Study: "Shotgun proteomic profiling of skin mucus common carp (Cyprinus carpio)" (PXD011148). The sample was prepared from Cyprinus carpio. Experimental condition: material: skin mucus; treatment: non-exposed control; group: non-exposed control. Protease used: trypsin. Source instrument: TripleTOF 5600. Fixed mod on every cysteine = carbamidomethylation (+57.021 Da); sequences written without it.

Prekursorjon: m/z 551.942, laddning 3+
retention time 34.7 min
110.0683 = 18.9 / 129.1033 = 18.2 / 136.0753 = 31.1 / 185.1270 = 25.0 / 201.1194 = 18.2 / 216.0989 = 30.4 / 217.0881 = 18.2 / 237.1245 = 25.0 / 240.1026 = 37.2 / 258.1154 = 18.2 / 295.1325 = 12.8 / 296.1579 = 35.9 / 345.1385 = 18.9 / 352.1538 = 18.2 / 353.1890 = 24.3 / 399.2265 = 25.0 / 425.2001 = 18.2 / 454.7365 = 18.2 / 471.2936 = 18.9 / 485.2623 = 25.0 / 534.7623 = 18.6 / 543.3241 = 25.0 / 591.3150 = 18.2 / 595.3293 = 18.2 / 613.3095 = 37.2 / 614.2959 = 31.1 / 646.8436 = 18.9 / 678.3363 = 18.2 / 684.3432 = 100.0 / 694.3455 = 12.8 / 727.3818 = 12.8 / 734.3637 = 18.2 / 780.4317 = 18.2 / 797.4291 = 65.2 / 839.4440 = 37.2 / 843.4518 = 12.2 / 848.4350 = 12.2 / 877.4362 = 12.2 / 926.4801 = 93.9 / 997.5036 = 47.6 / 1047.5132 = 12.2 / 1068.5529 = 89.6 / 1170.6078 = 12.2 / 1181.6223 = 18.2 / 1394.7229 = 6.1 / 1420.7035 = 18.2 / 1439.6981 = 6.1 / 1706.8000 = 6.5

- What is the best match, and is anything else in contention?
  SQEQLAAELAEHTAR
Match probability: 99%

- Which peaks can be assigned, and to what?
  [(613.3095, "y_5"), (684.3432, "y_6"), (797.4291, "y_7"), (926.4801, "y_8"), (997.5036, "y_9"), (1068.5529, "y_10"), (1181.6223, "y_11"), (591.3150, "y_11++"), (216.0989, "b_2"), (345.1385, "b_3"), (454.7365, "y_8-H2O++"), (646.8436, "y_12-NH3++"), (1420.7035, "y_13-H2O"), (185.1270, "LA internal")]